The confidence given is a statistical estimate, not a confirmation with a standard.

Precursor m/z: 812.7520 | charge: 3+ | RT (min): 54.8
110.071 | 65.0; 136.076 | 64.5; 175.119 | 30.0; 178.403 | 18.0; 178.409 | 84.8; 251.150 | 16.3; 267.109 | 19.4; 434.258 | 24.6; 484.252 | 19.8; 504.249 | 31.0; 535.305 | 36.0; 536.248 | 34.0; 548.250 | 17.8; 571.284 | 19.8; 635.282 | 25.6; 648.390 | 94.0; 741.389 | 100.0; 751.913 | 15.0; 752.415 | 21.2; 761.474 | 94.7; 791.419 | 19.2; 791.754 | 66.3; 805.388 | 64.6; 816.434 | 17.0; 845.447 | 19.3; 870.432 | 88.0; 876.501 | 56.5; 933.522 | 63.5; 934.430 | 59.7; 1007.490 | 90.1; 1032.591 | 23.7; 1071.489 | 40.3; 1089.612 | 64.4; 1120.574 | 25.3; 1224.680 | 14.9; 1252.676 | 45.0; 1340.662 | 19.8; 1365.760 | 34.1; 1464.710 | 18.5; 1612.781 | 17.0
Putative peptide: [TMTpro]-ETLLN[Deamidated]GVGYLHEGLSPM[Oxidation]ER
Reliability: strong
Other contenders: n/a
PTMs: a TMTpro tag on the N-terminus, deamidation on N5 and oxidation on M17
Chemical formula: C100[13C]7H171N25[15N]2O35S
Theoretical neutral mass: 2435.2327 Da
Error: +0.6 ppm
Matched intensity: 87%
Protein match: U5 small nuclear ribonucleoprotein 200 kDa helicase (SNRNP200, O75643)
Measured neutral mass: 2435.234 Da
Order taken from the database: G13-L14, P16-E18
Interpreted peaks:
110.071 | 65.0 (Imm-H); 136.076 | 64.5 (Imm-Y); 175.119 | 30.0 (y1); 178.403 | 18.0 (none); 178.409 | 84.8 (none); 251.150 | 16.3 (internal LH); 267.109 | 19.4 (internal HE); 434.258 | 24.6 (b1); 484.252 | 19.8 (y4-CH4SO); 504.249 | 31.0 (y9-CH4SO(2+)); 535.305 | 36.0 (b2); 536.248 | 34.0 (y9(2+)); 548.250 | 17.8 (y4); 571.284 | 19.8 (y5-CH4SO); 635.282 | 25.6 (y5); 648.390 | 94.0 (b3); 741.389 | 100.0 (y7-CH4SO); 751.913 | 15.0 (b11(2+)); 752.415 | 21.2 (b11(2+) iso1); 761.474 | 94.7 (b4); 791.419 | 19.2 (parent-CH4SO(3+)); 791.754 | 66.3 (none); 805.388 | 64.6 (y7); 816.434 | 17.0 (b12(2+)); 845.447 | 19.3 (none); 870.432 | 88.0 (y8-CH4SO); 876.501 | 56.5 (b5); 933.522 | 63.5 (b6); 934.430 | 59.7 (y8); 1007.490 | 90.1 (y9-CH4SO); 1032.591 | 23.7 (b7); 1071.489 | 40.3 (y9); 1089.612 | 64.4 (b8); 1120.574 | 25.3 (y10-CH4SO); 1224.680 | 14.9 (a9); 1252.676 | 45.0 (b9); 1340.662 | 19.8 (y12-CH4SO); 1365.760 | 34.1 (b10); 1464.710 | 18.5 (none); 1612.781 | 17.0 (none)

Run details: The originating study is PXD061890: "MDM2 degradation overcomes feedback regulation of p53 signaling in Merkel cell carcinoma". In terms of species, the sample is from Homo sapiens. enzyme=trypsin. Mass spectrometer Orbitrap Fusion Lumos, fragmentation HCD.